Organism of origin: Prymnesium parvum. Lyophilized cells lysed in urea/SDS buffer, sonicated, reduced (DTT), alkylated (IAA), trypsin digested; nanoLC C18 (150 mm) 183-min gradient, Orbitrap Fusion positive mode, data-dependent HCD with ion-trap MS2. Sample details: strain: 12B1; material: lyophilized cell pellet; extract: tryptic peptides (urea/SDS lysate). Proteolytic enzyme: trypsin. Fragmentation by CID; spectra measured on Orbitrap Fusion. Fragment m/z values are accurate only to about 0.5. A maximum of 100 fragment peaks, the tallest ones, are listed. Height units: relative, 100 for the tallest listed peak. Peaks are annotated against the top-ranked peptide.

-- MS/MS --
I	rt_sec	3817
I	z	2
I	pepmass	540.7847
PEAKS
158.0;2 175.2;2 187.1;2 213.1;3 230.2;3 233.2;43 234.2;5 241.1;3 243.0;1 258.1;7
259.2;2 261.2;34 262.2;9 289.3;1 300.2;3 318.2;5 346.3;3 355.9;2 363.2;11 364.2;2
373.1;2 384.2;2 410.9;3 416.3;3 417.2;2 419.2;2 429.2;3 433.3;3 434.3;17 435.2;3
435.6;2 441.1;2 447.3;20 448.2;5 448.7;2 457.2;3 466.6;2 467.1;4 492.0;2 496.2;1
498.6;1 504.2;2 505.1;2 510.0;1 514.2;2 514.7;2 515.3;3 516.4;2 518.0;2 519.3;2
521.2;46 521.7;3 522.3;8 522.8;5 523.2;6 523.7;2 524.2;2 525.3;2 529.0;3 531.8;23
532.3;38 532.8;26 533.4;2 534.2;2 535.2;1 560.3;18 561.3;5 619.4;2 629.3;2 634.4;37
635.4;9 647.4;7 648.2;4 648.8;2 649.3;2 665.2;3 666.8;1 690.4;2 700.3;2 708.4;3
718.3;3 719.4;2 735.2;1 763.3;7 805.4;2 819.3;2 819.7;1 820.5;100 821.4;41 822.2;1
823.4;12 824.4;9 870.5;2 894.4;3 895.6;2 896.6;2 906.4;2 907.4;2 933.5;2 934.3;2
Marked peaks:
y1 175.2
y2 262.2
y3 363.2
y4 434.3
y5 521.2
y6 634.4
y7 763.3
y8 820.5
y9 933.5
b2 261.2
b3 318.2
b4 447.3
b5 560.3
b6 647.4
b7 718.3
b9 906.4
y3-NH3 346.3
y4-H2O 416.3
b3-H2O 300.2
b4-H2O 429.2
b7-H2O 700.3
a2 233.2
a4 419.2
precursor-H2O++ 531.8
y3 M+1 364.2
y4 M+1 435.2
b4 M+1 448.2
b5 M+1 561.3
y6 M+1 635.4
b6 M+1 648.2
b7 M+1 719.4
y8 M+1 821.4
b9 M+1 907.4
Proposed sequence: FLGELSATSR - confident
Mods: none; Mass error: -5.8 ppm; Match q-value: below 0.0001; Protein's organism: Prymnesium parvum; Measured neutral mass: 1079.555 Da; Order not fixed by the main ion series: none